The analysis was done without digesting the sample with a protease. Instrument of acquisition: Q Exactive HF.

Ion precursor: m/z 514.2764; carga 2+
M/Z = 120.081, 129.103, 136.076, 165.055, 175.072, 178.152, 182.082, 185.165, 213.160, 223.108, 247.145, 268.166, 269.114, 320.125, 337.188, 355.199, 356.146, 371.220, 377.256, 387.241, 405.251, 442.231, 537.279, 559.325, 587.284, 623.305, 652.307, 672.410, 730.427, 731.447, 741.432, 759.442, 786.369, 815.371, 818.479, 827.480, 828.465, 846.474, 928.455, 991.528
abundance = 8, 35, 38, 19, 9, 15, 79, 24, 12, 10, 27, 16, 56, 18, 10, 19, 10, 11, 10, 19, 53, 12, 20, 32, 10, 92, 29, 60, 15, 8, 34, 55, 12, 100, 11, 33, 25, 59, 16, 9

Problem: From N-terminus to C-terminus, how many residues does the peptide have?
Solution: Residues: 9.

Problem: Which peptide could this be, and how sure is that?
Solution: KLYPGLSSY
Conf.: very high

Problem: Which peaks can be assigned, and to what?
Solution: {"182.08": "y1", "269.11": "y2", "356.15": "y3", "623.31": "y6", "786.37": "y7", "405.25": "b3", "559.33": "b5", "672.41": "b6", "759.44": "b7", "846.47": "b8", "387.24": "b3-H2O", "741.43": "b7-H2O", "371.22": "b7-H2O++", "828.47": "b8-H2O", "377.26": "a3", "731.45": "a7", "818.48": "a8", "175.07": "internal-SS", "268.17": "internal-PGL", "355.20": "internal-PGLS", "442.23": "internal-PGLSS", "136.08": "imm(Y)"}

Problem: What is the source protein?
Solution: SH3 domain-containing YSC84-like protein 1 (SH3YL1, Q96HL8), residues 267 to 275.

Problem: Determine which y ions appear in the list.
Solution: y1, y2, y3, y6 and y7.